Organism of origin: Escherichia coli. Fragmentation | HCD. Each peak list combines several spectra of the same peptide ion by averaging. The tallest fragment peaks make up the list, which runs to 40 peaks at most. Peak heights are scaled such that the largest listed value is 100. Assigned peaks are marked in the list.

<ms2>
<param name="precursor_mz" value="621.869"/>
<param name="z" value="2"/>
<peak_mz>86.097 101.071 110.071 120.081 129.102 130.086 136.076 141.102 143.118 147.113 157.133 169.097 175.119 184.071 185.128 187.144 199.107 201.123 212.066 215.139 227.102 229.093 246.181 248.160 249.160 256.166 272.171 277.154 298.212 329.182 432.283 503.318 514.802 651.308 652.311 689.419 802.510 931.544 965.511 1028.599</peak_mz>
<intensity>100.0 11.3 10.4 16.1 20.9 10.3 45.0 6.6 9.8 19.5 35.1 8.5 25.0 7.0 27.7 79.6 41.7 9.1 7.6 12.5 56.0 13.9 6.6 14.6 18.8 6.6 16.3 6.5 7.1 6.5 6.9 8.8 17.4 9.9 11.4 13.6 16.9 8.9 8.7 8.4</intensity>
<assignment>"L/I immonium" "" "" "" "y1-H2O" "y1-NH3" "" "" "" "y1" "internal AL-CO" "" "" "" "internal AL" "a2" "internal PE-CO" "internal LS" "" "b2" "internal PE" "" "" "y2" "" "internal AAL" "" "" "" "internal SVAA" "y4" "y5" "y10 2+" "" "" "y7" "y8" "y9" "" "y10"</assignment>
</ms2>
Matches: {"TLPELSVAALTK": "99%"}
Elemental formula: C56H99N13O18
Order not fixed by the main ion series: T1-L2, S6-V7, A9-L10